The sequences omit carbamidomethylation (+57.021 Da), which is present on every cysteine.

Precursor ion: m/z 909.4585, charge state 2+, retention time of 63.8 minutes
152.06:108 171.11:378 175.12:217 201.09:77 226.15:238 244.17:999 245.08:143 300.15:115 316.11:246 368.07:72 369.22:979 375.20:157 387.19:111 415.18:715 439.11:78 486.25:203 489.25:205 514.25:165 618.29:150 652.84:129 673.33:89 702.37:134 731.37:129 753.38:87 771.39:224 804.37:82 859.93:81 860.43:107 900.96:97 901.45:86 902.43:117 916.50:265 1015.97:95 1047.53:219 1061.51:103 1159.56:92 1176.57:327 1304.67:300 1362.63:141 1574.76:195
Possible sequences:
1) VAEDVKEMGKIENMPK	very high, 99%
Modifications: none
Bond coverage: 13 of 15
Species: Ruegeria pomeroyi
Neutral mass: 1816.902 Da
Peaks accounted for: y_2 at 244.17, y_3 at 375.20, y_4 at 489.25, y_5 at 618.29, y_6 at 731.37, y_8 at 916.50, y_9 at 1047.53, y_10 at 1176.57, y_11 at 1304.67, y_11 2+ at 652.84, y_12 2+ at 702.37, y_15 2+ at 859.93, b_2 at 171.11, b_3 at 300.15, b_4 at 415.18, b_5 at 514.25, b_7 at 771.39, b_8 at 902.43, b_14 at 1574.76, y_2-H2O at 226.15, b_7-H2O at 753.38, a_4 at 387.19, a_5 at 486.25, int AE at 201.09, int ED at 245.08, int AED at 316.11, y_15 2+ 13C at 860.43

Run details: The study's record names Alteromonas macleodii and Ruegeria pomeroyi DSS-3. Sample conditions: strain: DSS-3; material: cells; medium: glucose + acetate. Proteins were cut into peptides with trypsin. Instrument for these spectra: Orbitrap Fusion.